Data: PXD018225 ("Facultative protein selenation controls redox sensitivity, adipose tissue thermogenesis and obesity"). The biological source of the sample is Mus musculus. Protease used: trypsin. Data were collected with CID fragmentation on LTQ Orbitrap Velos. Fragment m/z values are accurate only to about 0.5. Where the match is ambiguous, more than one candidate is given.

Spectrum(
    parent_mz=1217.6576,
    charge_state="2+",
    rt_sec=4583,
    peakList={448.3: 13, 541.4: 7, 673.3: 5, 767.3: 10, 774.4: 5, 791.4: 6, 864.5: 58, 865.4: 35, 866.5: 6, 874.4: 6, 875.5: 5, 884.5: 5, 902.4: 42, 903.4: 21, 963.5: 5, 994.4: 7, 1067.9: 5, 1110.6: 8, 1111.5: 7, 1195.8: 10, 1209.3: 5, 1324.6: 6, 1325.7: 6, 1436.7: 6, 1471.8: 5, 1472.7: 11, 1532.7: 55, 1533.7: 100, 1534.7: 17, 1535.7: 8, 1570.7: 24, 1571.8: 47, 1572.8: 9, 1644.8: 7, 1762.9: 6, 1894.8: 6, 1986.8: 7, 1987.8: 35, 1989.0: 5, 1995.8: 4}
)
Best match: [TMT6plex]-AFPQTQPPVEFVPPETPPAR (prob. 99%)
Molecular formula: C111[13C]4H173N26[15N]O31 | Error: +4.6 ppm | Matched intensity: 51% | Backbone bonds with an ion: 10 of 19 | Protein's organism: Mus musculus | Measured neutral mass: 2433.301 Da | Order not shown by the fragments: A1-F2, P3-Q4, P7-V9, P14-E15, T16-R20
What each peak is: 541.4 y5, 767.3 y7, 864.5 y8, 963.5 y9, 1110.6 y10, 1532.7 y14, 448.3 b2, 673.3 b4, 774.4 b5, 902.4 b6, 1195.8 b9, 1324.6 b10, 1471.8 b11, 1570.7 b12, 884.5 b6-H2O, 874.4 a6, 865.4 y8 13C, 903.4 b6 13C, 1111.5 y10 13C